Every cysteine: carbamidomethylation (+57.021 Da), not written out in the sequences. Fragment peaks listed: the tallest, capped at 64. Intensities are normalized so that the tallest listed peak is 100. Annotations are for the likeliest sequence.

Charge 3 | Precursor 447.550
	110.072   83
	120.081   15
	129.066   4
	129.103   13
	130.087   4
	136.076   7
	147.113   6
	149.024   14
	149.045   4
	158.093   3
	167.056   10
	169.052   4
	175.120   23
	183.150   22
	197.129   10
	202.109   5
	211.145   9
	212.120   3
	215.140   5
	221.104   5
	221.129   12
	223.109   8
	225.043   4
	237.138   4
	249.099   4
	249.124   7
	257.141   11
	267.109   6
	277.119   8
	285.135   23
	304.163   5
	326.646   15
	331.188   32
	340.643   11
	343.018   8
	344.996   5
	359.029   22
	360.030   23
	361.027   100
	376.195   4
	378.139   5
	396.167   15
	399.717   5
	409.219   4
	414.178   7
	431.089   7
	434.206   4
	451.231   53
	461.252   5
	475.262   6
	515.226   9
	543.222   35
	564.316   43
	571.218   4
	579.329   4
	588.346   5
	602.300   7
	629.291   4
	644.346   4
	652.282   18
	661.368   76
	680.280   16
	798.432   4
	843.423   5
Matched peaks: 110.072 -> H immonium, 120.081 -> F immonium, 158.093 -> y1-17, 175.120 -> y1, 183.150 -> internal PL-28, 211.145 -> internal PL, 249.099 -> internal EH-18, 249.124 -> internal FE-28, 257.141 -> a2, 267.109 -> internal EH, 277.119 -> internal FE, 285.135 -> b2, 304.163 -> y2, 331.188 -> y5^2, 340.643 -> b5^2, 396.167 -> b3-18, 399.717 -> y6^2, 414.178 -> b3, 434.206 -> y3-17, 451.231 -> y3, 515.226 -> a4, 543.222 -> b4, 564.316 -> y4, 602.300 -> y9^2, 644.346 -> y5-17, 652.282 -> a5, 661.368 -> y5, 680.280 -> b5, 798.432 -> y6
Best match: HFEEHPLFER (highly likely)
PTMs: none | Chemical formula: C62H85N17O17 | Matched intensity: 62% | Bonds covered: 9 of 9 | Observed mass: 1339.628 Da | Order taken from the database: none

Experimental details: The sample analysed here came from Homo sapiens. The spectra were recorded with HCD fragmentation.